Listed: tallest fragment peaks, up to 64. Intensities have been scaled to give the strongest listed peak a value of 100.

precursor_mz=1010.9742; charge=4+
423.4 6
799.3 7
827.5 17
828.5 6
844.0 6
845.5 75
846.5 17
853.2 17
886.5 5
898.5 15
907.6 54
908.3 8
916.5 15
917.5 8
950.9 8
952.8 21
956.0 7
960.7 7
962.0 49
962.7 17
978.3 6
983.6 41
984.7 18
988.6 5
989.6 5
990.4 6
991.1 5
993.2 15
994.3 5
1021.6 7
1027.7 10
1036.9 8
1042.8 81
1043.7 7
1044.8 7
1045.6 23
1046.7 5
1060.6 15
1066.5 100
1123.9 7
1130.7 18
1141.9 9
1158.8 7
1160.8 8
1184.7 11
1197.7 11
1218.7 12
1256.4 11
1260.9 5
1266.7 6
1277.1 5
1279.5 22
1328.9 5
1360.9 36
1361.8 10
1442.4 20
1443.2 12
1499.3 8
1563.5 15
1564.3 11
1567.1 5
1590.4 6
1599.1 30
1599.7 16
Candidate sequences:
1) M(ox)PAEDIIFTLTHTDNPDRYFYYYIEAPEGATNTR | 90%
PTMs: oxidation on M1 | Formula: C182H262N44O59S | Calculated monoisotopic mass: 4039.8574 Da | Mass error: +2.5 ppm | Bond coverage: 10 of 33 | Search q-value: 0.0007 | Protein's organism: Butyrivibrio fibrisolvens | Precursor neutral mass: 4039.868 Da
Assigned peaks: 423.4 is y8++, 827.5 is y8-H2O, 845.5 is y8, 846.5 is y8 M+1, 853.2 is b21+++, 916.5 is y9, 917.5 is y9 M+1, 962.0 is b23+++, 1042.8 is b18++ or b25+++, 1045.6 is y10, 1046.7 is y10 M+1, 1066.5 is b26+++, 1141.9 is b28+++, 1158.8 is y11, 1197.7 is b20++, 1256.4 is b32+++, 1279.5 is b21++, 1328.9 is y22++, 1360.9 is b22++, 1442.4 is b23++, 1563.5 is b25++, 1599.1 is b26++

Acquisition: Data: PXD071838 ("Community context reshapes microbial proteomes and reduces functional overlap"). For digestion, trypsin was used. Fragmented using CID. Fragment tolerance: 0.5 m/z.